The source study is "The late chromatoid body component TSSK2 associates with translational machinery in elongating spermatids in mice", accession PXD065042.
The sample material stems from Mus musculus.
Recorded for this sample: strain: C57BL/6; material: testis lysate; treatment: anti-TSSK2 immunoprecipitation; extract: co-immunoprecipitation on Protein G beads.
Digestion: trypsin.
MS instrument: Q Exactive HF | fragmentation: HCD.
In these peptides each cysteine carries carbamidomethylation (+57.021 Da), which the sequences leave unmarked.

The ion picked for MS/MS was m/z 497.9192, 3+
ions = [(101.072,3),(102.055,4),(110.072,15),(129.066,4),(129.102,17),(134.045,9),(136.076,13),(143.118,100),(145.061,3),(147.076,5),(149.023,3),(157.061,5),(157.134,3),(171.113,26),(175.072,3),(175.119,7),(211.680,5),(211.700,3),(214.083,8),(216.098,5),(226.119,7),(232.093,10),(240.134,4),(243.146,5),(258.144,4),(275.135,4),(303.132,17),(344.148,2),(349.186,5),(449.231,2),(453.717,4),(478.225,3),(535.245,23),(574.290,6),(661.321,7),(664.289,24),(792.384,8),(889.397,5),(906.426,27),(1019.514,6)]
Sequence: GLSSGAINKEGESSR (confidence 99%)
Mods: none; Monoisotopic mass: 1490.7325 Da; Bonds covered: 11 of 14; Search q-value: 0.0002; Protein match: Testis-specific serine/threonine-protein kinase 1 (Tssk1b, Q61241); Location: 278-292; Organism: Mus musculus
Marked peaks:
175.119  y1+ +R
349.186  y3+ +SS
478.225  y4+ +E
535.245  y5+ +G
664.289  y6+ +E
792.384  y7+ +K
906.426  y8+ +N
453.717  y8++
1019.514  y9+ +I
574.290  y11++ +GA
661.321  y13++ +SS
171.113  b2+ +GL
258.144  b3+ +S
889.397  y8-NH3+
240.134  b3-H2O+
143.118  a2+
101.072  internal GA-CO
129.066  internal GA
145.061  internal SG
147.076  internal SS-CO
157.061  internal SS-H2O
175.072  internal SS
214.083  internal SSG-H2O
216.098  internal SGA
232.093  internal SSG
243.146  internal NK
303.132  internal SSGA
102.055  Imm-E